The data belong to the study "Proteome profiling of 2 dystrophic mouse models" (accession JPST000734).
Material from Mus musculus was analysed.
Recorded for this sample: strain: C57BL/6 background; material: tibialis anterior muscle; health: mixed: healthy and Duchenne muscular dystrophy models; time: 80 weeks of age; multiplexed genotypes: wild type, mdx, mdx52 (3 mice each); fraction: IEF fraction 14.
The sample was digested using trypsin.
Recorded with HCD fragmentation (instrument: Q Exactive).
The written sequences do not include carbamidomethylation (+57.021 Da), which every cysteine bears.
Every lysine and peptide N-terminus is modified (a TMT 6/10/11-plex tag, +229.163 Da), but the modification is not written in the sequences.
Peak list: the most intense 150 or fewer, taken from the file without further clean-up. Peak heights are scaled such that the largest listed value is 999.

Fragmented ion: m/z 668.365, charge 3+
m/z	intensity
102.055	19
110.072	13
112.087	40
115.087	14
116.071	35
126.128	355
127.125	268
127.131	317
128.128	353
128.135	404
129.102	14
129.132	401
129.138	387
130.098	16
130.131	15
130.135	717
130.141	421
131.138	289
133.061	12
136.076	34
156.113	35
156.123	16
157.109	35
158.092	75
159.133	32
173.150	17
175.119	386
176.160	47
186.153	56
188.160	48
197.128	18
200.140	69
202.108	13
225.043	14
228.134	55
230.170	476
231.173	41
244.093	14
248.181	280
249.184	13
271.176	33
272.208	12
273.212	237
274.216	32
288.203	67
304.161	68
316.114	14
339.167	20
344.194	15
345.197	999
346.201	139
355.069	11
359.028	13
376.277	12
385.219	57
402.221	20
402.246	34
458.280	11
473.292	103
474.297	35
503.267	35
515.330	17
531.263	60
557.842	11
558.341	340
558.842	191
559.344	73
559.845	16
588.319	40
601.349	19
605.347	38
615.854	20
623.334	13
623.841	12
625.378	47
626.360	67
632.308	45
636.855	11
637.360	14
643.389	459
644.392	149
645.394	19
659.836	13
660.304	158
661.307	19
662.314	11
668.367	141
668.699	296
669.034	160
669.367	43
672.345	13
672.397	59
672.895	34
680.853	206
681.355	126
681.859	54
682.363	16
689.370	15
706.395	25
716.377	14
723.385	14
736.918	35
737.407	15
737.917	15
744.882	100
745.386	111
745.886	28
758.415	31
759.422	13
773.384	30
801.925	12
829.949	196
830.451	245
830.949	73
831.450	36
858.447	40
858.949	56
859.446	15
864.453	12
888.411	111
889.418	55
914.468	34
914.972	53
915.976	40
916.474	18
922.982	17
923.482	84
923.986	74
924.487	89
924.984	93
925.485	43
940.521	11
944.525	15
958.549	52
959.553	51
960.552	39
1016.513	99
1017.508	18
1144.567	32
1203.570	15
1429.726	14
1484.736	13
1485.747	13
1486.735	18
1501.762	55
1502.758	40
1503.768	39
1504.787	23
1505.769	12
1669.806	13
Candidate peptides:
  DGEEIDKN(+0.98)QINIR (99%)
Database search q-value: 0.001 | Protein: Myosin-binding protein C, slow-type (Mybpc1, A0A571BEN1) | Precursor neutral mass: 2002.073 Da
What each peak is: 102.055 imm E | 112.087 imm R-NH3 | 126.128 reporter | 127.125 reporter | 127.131 reporter | 128.128 reporter | 128.135 reporter | 129.132 reporter | 129.138 reporter | 130.131 reporter | 130.135 reporter | 130.141 reporter | 131.138 reporter | 157.109 y1-H2O | 158.092 y1-NH3 | 175.119 y1 | 200.140 IN-CO internal | 228.134 IN internal | 230.170 intact tag | 231.173 intact tag 13C | 244.093 N(+0.98)Q internal | 271.176 y2-NH3 | 288.203 y2 | 316.114 GEE internal | 345.197 b1 | 346.201 b1 13C | 385.219 y3-NH3 | 402.221 b2 | 402.246 y3 | 473.292 DK internal | 474.297 DK internal 13C | 503.267 a3 | 515.330 y4 | 531.263 b3 | 558.341 y7++ | 558.842 y7++ 13C | 559.344 y7++ 13C2 | 559.845 y7++ 13C3 | 588.319 DKN(+0.98) internal | 601.349 KN(+0.98)Q internal | 615.854 y8++ | 623.334 b7++ | 623.841 b7++ 13C | 626.360 y5-NH3 | 632.308 a4 | 643.389 y5 | 644.392 y5 13C | 645.394 y5 13C2 | 660.304 b4 | 661.307 b4 13C | 662.314 b4 13C2 | 668.367 parent+++ | 668.699 parent+++ 13C | 669.034 parent+++ 13C2 | 669.367 parent+++ 13C3 | 672.345 b8-NH3++ | 672.397 y9++ | 672.895 y9++ 13C | 680.853 b8++ | 681.355 b8++ 13C | 681.859 b8++ 13C2 | 682.363 b8++ 13C3 | 716.377 DKN(+0.98)Q internal | 736.918 y10++ | 744.882 b9++ | 745.386 b9++ 13C | 745.886 b9++ 13C2 | 758.415 y6 | 759.422 y6 13C | 773.384 b5 | 829.949 y12++ | 830.451 y12++ 13C | 830.949 y12++ 13C2 | 831.450 y12++ 13C3 | 858.447 b11++ | 858.949 b11++ 13C | 859.446 b11++ 13C2 | 888.411 b6 | 889.418 b6 13C